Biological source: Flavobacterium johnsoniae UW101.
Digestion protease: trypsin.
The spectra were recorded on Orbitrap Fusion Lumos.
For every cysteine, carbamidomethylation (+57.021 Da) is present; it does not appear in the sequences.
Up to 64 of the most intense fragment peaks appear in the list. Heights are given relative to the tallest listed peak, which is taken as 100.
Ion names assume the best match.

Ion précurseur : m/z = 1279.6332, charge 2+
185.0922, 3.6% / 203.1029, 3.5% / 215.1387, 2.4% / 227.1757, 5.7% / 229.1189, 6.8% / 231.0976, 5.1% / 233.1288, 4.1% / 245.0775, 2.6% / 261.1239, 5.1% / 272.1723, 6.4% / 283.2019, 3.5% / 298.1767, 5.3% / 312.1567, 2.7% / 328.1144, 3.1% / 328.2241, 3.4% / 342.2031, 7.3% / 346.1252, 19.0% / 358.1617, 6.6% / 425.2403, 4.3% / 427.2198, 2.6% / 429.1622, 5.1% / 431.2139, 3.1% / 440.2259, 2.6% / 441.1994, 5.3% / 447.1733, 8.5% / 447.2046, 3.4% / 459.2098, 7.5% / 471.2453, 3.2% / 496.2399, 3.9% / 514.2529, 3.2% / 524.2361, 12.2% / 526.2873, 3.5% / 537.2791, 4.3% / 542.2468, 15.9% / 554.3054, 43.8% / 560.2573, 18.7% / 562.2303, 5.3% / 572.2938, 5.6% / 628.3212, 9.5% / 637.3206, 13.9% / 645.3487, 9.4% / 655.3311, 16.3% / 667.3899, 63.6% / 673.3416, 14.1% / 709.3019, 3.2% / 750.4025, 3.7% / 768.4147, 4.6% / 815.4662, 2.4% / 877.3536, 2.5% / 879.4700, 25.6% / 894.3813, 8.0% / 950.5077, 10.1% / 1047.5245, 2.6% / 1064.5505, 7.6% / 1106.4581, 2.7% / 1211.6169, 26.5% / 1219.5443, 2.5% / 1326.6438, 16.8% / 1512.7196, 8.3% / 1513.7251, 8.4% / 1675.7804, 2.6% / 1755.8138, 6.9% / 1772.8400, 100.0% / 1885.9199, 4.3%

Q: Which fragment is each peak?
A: y2+ (272.1723); y5+ (554.3054); y6+ (667.3899); y8+ (879.4700); y9+ (950.5077); y10+ (1064.5505); y11+ (1211.6169); y12+ (1326.6438); y13+ (1512.7196); y14+ (1675.7804); y15+ (1772.8400); y16+ (1885.9199); b2+ (215.1387); b5+ (560.2573); b6+ (673.3416); y4-NH3+ (440.2259); y5-NH3+ (537.2791); y10-NH3+ (1047.5245); y15-NH3+ (1755.8138); b3-H2O+ (298.1767); b4-H2O+ (427.2198); b5-H2O+ (542.2468); b6-H2O+ (655.3311); b7-H2O+ (768.4147); a6+ (645.3487); int TT-H2O (185.0922); int TT (203.1029); int LI (227.1757); int DL (229.1189); int TE (231.0976); int PY-CO (233.1288); int ED (245.0775); int PY (261.1239); int TED-H2O (328.1144); int DLI (342.2031); int TED (346.1252); int EDL (358.1617); int TTED (447.1733); int PYW (447.2046); int TEDL (459.2098); int EDLI (471.2453); int PYWD (562.2303); int PYWDF (709.3019); y13+ isotope (1513.7251)

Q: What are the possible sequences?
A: LTTEDLIPYWDFNAPDIPNAPR
Match confidence: 99%

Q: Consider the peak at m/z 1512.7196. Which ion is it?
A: The peak at m/z 1512.7196 is the ion y13+, which here means the last 13 residues (WDFNAPDIPNAPR), charge 1+.

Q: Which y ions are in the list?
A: y2, y5, y6, y8, y9, y10, y11, y12, y13, y14, y15 and y16.